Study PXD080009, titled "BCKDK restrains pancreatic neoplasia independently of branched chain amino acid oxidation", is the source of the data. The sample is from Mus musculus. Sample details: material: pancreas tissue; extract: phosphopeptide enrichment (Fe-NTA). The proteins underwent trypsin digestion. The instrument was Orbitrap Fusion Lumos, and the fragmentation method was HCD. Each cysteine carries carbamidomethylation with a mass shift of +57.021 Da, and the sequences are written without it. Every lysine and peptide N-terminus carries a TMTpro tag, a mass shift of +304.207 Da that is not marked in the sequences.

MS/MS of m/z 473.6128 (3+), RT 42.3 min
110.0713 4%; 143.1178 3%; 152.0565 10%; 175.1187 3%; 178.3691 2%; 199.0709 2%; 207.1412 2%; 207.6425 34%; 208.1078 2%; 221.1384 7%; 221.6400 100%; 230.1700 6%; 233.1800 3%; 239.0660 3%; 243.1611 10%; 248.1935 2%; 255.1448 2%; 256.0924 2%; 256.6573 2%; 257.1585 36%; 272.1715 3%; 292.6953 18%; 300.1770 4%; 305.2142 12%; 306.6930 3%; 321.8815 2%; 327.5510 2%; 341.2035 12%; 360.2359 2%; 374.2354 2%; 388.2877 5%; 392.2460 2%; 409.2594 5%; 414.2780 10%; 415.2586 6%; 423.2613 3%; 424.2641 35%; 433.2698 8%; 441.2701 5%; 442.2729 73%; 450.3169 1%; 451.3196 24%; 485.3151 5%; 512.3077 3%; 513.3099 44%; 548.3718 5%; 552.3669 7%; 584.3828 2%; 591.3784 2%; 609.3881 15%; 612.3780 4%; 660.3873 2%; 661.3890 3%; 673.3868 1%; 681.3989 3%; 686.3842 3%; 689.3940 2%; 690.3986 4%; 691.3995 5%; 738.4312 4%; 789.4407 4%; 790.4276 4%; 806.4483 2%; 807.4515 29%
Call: HAVS(-18.01)EGTK
How sure: fairly confident
Alternatives: none close
Modifications: dehydration on S4; Chemical formula: C50[13C]14H105N13[15N]4O18; Bonds covered: 7 of 7; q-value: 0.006; Observed mass: 1417.817 Da; Order not fixed by the main ion series: none
Fragment annotation: 221.6400 (b1++) | 442.2729 (b1+) | 513.3099 (b2+) | 257.1585 (b2++) | 807.4515 (y5+) | 451.3196 (y1+) | 609.3881 (y3+) | 341.2035 (b4++) | 305.2142 (tag ion) | 414.2780 (a1+) | 552.3669 (y2+) | 485.3151 (a2+) | 612.3780 (b3+) | 790.4276 (y5-NH3+) | 789.4407 (y5-H2O+) | 110.0713 (immonium H) | 738.4312 (y4+) | 681.3989 (b4+) | 306.6930 (b3++) | 256.0924 (internal-S(-18.01)EG) | 584.3828 (a3+) | 199.0709 (internal-S(-18.01)E) | 591.3784 (y3-H2O+)